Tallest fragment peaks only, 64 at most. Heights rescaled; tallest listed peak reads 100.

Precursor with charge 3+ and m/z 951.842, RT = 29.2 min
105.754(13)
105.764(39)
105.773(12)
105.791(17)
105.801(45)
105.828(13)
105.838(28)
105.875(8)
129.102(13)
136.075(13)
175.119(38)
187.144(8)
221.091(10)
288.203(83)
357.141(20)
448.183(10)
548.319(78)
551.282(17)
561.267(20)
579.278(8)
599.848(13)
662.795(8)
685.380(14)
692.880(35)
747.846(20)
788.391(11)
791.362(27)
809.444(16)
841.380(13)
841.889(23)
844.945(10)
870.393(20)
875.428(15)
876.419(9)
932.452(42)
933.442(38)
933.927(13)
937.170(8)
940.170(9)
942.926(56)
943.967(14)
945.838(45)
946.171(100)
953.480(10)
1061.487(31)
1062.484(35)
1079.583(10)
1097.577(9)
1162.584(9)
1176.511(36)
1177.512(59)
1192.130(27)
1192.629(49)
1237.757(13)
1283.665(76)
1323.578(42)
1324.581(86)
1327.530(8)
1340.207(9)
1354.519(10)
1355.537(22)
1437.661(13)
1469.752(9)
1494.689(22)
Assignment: AGTSSKEELVPVRDGEQAALREIEIR
Probability correct: 0.60
Could also be: none of these [0.40]
Peak identities: y1 (175.119); y2 (288.203); y10++ (599.848); y12++ (692.880); b14 (1469.752); b22++ (1162.584); b24++ (1283.665); b25++ (1340.207); prec-H2O+++ (945.838); prec-NH3+++ (946.171)
Another precursor seems to contribute: YGTSGLFDEGSCHPYLR (2+, m/z 951.43): b2 (221.091); y4 (548.319); b6 (579.278); y5 (685.380); y6 (788.391); y9 (1061.487); y10 (1176.511); y11 (1323.578)

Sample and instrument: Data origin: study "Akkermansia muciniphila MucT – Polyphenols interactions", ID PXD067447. The origin of the sample is Akkermansia muciniphila ATCC BAA-835. Sample details: strain: MucT (ATCC BAA-835); material: cells; medium: basal medium; treatment: vehicle control; time: 21 h. The digesting enzyme was trypsin. The instrument in this experiment was Orbitrap Exploris 480; ions were fragmented by HCD.